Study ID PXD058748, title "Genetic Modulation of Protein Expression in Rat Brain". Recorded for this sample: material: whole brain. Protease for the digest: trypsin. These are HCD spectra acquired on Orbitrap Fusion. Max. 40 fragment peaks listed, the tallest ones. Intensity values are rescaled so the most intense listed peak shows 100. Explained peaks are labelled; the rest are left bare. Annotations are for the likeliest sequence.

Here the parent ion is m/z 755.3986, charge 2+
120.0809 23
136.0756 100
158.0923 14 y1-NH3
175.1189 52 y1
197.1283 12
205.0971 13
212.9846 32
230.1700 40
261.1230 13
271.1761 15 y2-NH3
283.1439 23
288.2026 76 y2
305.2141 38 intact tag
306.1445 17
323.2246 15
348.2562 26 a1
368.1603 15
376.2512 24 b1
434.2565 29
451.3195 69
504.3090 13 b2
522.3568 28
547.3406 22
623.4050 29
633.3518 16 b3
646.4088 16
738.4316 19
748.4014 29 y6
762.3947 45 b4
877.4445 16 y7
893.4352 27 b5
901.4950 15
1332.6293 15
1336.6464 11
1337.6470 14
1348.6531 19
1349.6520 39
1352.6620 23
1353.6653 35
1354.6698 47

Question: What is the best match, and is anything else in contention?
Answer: [+304.2071]-AQEEMISELR
Confidence: confident

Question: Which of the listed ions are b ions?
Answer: b1, b2, b3, b4 and b5.

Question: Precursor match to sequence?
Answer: Taking 755.3987 as the calculated m/z, the error equals -0.2 ppm.